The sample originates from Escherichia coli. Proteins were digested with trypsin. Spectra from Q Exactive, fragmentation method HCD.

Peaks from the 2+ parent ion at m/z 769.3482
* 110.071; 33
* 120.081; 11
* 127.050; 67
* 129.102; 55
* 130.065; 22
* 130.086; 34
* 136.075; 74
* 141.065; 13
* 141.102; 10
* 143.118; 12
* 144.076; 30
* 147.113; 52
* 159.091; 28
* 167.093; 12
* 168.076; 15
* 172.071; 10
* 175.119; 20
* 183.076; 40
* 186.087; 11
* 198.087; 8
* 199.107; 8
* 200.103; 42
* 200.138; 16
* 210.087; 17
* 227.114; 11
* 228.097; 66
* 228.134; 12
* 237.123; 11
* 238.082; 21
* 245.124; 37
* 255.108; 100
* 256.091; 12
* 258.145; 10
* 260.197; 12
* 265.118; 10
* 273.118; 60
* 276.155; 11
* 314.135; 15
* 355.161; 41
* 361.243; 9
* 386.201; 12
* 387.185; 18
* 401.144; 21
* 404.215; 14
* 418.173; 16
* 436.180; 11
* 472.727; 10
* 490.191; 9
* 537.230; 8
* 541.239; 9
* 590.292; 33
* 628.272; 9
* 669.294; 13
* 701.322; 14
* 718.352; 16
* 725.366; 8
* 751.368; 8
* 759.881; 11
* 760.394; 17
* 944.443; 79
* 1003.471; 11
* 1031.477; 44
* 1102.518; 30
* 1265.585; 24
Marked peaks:
- 147.113: y1 +K
- 276.155: y2 +E
- 404.215: y3 +Q
- 590.292: y4 +W
- 718.352: y5 +Q
- 944.443: y7 +PE
- 472.727: y7++
- 1031.477: y8 +S
- 1102.518: y9 +A
- 1265.585: y10 +Y
- 172.071: b1 +(cam)-N
- 273.118: b2 +T
- 436.180: b3 +Y
- 129.102: y1-H2O
- 130.086: y1-NH3
- 258.145: y2-H2O
- 386.201: y3-H2O
- 387.185: y3-NH3
- 701.322: y5-NH3
- 255.108: b2-H2O
- 256.091: b2-NH3
- 418.173: b3-H2O
- 490.191: b4-NH3
- 144.076: a1
- 245.124: a2
- 237.123: internal-TY-CO
- 265.118: internal-TY
- 314.135: internal-SPE
- 355.161: internal-PEQ
- 541.239: internal-PEQW
- 669.294: internal-PEQWQ
- 136.075: Imm-Y
- 159.091: Imm-W
Shortlist:
#1 (cam)-NTYASPEQWQEK, 0.80
Observed mass: 1536.682 Da